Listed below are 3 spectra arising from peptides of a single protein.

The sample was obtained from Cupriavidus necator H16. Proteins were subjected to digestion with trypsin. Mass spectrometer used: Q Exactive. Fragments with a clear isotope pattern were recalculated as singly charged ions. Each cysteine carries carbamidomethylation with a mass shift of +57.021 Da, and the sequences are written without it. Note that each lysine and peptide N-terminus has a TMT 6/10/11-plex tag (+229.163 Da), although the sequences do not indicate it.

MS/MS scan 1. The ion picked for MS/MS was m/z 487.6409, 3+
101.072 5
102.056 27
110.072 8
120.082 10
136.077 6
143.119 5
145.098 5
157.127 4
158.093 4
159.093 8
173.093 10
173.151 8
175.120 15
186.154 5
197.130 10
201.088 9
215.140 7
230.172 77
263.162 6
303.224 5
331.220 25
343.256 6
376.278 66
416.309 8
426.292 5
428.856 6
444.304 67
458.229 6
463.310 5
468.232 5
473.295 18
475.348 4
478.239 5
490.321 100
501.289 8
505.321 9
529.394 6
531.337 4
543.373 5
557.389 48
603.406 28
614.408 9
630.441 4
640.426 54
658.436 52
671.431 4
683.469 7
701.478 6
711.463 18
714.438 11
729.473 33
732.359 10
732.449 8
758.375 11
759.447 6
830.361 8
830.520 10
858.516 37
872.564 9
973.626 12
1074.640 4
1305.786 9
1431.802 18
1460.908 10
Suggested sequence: TLLTAEINK - 99%
Annotated peaks:
102.056,E immonium
145.098,int. TA-28
173.093,int. TA
197.130,int. LT-18
201.088,int. AE
215.140,int. LT
230.172,tag ion
303.224,a1
331.220,b1
376.278,y1
416.309,a2
426.292,b2-18
444.304,b2
473.295,y2-17
490.321,y2
529.394,a3
557.389,b3
603.406,y3
630.441,a4
640.426,b4-18
658.436,b4
701.478,a5
711.463,b5-18
714.438,y4-18
729.473,b5
732.449,y4
830.520,a6
858.516,b6
1460.908,prec

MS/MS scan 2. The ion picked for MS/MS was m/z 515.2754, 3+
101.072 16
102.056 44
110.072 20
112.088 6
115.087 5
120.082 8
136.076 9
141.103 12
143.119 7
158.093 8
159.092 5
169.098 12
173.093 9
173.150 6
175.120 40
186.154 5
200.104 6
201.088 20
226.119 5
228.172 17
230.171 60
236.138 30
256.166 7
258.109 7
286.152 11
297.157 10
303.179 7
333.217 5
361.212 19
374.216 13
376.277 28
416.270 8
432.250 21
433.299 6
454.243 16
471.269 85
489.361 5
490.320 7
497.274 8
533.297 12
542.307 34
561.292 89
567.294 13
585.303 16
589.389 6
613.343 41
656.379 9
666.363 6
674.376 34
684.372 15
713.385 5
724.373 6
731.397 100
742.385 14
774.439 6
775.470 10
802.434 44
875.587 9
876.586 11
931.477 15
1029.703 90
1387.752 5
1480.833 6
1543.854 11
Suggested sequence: MAELGAEAAPAQR - 99%
Annotated peaks:
101.072,Q immonium
102.056,E immonium
112.088,R-17 immonium
141.103,int. AP-28
158.093,y1-17
169.098,int. AP
173.093,int. AE-28
175.120,y1
200.104,int. AQ
201.088,int. AE
230.171,tag ion
236.138,y4(2+)
258.109,int. GAE
286.152,y2-17
297.157,int. PAQ
303.179,y2
333.217,a1
361.212,b1
374.216,y3
432.250,b2
454.243,y4-17
471.269,y4
533.297,a3
542.307,y5
561.292,b3
613.343,y6
674.376,b4
713.385,b5-18
724.373,y7-18
731.397,b5
742.385,y7
774.439,a6
802.434,b6
931.477,b7

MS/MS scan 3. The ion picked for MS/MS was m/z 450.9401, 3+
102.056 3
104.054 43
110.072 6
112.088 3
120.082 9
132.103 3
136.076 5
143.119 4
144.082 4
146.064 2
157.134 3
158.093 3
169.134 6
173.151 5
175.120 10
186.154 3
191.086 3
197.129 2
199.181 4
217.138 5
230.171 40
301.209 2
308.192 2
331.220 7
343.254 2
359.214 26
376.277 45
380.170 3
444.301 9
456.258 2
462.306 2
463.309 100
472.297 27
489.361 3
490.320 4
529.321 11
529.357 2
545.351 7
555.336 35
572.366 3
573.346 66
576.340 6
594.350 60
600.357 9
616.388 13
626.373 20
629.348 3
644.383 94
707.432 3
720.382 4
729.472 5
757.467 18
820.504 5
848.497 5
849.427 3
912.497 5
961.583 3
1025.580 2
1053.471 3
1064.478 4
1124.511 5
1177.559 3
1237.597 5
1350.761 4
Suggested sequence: ELTAIMSK - 99%
Annotated peaks:
102.056,E immonium
104.054,M immonium
230.171,tag ion
331.220,a1
359.214,b1
376.277,y1
444.301,a2
463.309,y2
472.297,b2
545.351,a3
555.336,b3-18
573.346,b3
576.340,y3-18
594.350,y3
616.388,a4
626.373,b4-18
644.383,b4
707.432,y4
729.472,a5
757.467,b5

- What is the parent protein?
  Probable extra-cytoplasmic solute receptor (H16_A0198, Q0KF71).

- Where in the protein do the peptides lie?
  ELTAIMSK (52-59), MAELGAEAAPAQR (287-299), TLLTAEINK (307-315).

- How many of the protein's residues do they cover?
  The peptides include 30 of the 328 residues of the protein (9%).